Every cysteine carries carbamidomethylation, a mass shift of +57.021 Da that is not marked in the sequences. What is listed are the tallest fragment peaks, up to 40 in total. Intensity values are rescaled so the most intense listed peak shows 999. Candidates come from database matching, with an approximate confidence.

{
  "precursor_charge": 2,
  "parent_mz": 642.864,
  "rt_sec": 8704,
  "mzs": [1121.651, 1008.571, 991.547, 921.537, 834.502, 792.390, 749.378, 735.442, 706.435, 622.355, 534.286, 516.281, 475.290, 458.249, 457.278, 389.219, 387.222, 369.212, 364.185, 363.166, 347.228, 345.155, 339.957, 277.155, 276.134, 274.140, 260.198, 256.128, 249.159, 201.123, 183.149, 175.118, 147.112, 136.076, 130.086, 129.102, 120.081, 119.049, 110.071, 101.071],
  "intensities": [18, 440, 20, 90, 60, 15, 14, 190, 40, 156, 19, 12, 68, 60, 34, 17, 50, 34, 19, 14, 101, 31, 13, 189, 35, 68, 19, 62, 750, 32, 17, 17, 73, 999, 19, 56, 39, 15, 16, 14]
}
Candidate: YLSSVLFQSIK
Chance of being right: 0.99
Alternatives: none found
Theoretical neutral mass: 1283.7125 Da
Explained intensity: 93%
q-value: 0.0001
Measured neutral mass: 1283.713 Da
Order not fixed by the main ion series: none
Fragment matches: y1 +K = 147.112; y2 +I = 260.198; y3 +S = 347.228; y4 +Q = 475.290; y5 +F = 622.355; y6 +L = 735.442; y7 +V = 834.502; y8 +S = 921.537; y9 +S = 1008.571; y10 +L = 1121.651; b2 +YL = 277.155; b3 +S = 364.185; y1-H2O = 129.102; y1-NH3 = 130.086; y4-H2O = 457.278; y9-NH3 = 991.547; a2 = 249.159; int. LS = 201.123; int. SSV-H2O = 256.128; int. SSV = 274.140; int. FQ = 276.134; int. FQS-H2O = 345.155; int. FQS = 363.166; int. LSSV = 387.222; int. LFQ = 389.219; imm. Q = 101.071; imm. F = 120.081; imm. Y = 136.076

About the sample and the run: Proteins were subjected to digestion with trypsin. These spectra were measured on Q Exactive.